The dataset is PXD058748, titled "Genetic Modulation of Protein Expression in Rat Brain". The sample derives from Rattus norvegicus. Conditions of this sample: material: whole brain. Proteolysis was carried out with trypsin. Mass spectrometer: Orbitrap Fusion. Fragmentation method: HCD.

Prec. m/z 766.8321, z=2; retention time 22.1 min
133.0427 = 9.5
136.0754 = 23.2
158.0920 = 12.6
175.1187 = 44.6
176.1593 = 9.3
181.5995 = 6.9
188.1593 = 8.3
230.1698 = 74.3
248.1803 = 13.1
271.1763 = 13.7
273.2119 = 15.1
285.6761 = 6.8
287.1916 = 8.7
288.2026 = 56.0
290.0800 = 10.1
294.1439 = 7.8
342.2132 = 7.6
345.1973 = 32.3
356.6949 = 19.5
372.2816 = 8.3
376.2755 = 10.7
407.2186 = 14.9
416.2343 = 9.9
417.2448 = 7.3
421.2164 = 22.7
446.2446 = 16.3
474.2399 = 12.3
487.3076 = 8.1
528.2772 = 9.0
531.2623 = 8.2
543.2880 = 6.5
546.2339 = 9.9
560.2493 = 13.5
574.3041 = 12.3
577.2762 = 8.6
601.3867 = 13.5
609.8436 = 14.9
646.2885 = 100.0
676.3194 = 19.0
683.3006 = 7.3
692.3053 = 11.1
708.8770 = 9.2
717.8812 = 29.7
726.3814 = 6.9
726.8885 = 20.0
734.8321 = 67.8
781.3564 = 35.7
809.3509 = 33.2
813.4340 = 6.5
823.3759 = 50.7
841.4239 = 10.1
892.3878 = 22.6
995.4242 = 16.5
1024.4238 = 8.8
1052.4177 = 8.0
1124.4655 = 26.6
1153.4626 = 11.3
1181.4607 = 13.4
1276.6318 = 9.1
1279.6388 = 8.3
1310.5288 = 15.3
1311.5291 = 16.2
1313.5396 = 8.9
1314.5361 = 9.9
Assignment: [TMT6plex]-DEGDYM[Oxidation]C[Carbamidomethyl]ELR
Certainty: 0.99
Mods: a TMT 6/10/11-plex tag on the N-terminus, oxidation on M6 and carbamidomethylation on C7
Monoisotopic mass: 1531.6486 Da
Error: +0.7 ppm
Bond coverage: 9 of 9
From protein: Thy-1 membrane glycoprotein (Thy1, P01830)
Species: Rattus norvegicus
Observed mass: 1531.650 Da
Order not fixed by the main ion series: none
Identified fragments: immonium C(cam) (133.0427), immonium Y (136.0754), y1-NH3 (158.0920), y1 (175.1187), whole tag (230.1698), y2-NH3 (271.1763), y2 (288.2026), b1 (345.1973), y3 (417.2448), a2 (446.2446), b2 (474.2399), b3 (531.2623), y4-NH3 (560.2493), y4 (577.2762), b4 (646.2885), precursor-CH4SO++ (734.8321), a5 (781.3564), b5 (809.3509), y6-CH4SO (823.3759), b6-CH4SO (892.3878), y8-CH4SO (995.4242), b7-CH4SO (1052.4177), y9-CH4SO (1124.4655), b8-CH4SO (1181.4607)